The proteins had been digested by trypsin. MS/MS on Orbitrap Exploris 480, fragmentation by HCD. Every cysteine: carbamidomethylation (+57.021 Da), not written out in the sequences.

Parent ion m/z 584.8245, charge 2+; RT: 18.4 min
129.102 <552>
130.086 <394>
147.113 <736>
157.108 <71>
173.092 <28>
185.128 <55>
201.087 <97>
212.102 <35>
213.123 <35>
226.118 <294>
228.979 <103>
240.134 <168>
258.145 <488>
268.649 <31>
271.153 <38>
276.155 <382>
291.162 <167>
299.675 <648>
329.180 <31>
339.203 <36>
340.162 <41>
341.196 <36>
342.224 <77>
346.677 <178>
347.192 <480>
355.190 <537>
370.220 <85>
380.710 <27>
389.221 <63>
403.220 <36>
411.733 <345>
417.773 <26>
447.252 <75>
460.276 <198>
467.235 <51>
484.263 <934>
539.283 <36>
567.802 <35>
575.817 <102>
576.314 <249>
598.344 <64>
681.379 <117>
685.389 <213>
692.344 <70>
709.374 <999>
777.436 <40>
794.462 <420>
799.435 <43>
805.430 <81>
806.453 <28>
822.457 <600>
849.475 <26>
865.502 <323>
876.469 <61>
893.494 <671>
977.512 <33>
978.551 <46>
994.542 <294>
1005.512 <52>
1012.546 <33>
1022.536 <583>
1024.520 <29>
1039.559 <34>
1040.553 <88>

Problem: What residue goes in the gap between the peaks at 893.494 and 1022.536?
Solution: The spacing comes out at 129.042. That corresponds to glutamate (E), residue mass 129.043.

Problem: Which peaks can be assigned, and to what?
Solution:
- 147.113: y1 +K
- 276.155: y2 +E
- 347.192: y3 +A
- 460.276: y4 +L
- 685.389: y6 +PQ
- 799.435: y7 +N
- 1012.546: y9 +NV
- 271.153: b2 +RN
- 370.220: b3 +V
- 484.263: b4 +N
- 291.162: b5++ +P
- 709.374: b6 +Q
- 355.190: b6++
- 822.457: b7 +L
- 411.733: b7++
- 893.494: b8 +A
- 447.252: b8++
- 1022.536: b9 +E
- 129.102: y1-H2O
- 130.086: y1-NH3
- 258.145: y2-H2O
- 329.180: y3-H2O
- 994.542: y9-H2O
- 467.235: b4-NH3
- 692.344: b6-NH3
- 346.677: b6-NH3++
- 805.430: b7-NH3
- 403.220: b7-NH3++
- 876.469: b8-NH3
- 1005.512: b9-NH3
- 342.224: a3
- 681.379: a6
- 794.462: a7
- 865.502: a8
- 575.817: precursor-H2O++
- 576.314: precursor-NH3++
- 173.092: internal-AE-CO
- 185.128: internal-LA
- 201.087: internal-AE
- 212.102: internal-NP
- 226.118: internal-PQ
- 339.203: internal-PQL
- 340.162: internal-NPQ
- 539.283: internal-PQLAE

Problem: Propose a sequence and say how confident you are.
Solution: RNVNPQLAEK (99%)

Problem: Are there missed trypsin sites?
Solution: No cut occurred after R1, so the count is 1.